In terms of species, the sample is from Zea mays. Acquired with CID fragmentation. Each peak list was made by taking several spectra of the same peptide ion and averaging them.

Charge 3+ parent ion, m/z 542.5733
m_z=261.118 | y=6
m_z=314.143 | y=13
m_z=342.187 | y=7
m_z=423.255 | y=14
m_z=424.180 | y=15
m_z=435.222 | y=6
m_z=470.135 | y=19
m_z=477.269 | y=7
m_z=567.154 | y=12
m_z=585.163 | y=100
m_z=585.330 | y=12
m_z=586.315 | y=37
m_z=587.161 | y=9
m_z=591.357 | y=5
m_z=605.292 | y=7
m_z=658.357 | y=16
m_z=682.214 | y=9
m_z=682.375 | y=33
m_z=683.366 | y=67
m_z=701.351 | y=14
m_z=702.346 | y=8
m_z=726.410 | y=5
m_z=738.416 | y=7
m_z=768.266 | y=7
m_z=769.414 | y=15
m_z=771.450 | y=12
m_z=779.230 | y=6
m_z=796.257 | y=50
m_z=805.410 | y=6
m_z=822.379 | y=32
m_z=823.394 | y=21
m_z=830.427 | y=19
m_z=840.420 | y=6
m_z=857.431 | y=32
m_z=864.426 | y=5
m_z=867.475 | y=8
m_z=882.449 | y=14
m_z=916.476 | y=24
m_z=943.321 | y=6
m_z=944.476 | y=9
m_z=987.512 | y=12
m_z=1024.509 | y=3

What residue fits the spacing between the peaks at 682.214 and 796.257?
The spacing comes out at 114.043. That corresponds to asparagine (N), residue mass 114.043.

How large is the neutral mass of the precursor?
1624.698 Da [(m/z − 1.00728) × 3].

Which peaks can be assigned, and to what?
| m/z | ion |
|---|---|
| 261.118 | PY internal |
| 342.187 | y5++ |
| 423.255 | y3 |
| 424.180 | PYY internal |
| 470.135 | b4 |
| 567.154 | b5-H2O |
| 585.163 | b5 |
| 586.315 | y4 |
| 682.214 | b6 |
| 683.366 | y5 |
| 768.266 | a7 |
| 779.230 | b7-NH3 |
| 796.257 | b7 |
| 830.427 | y6 |
| 943.321 | b8 |
| 944.476 | y7 |
| 1024.509 | y8-NH3 |

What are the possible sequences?
HGC(cam)DDPNFPYYLK (0.99)

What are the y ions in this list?
y3, y4, y5, y6 and y7.

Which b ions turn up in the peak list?
b4, b5, b6, b7 and b8.

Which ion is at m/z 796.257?
That's b7 at m/z 796.257, in other words the first 7 residues (HGCDDPN), charge 1+.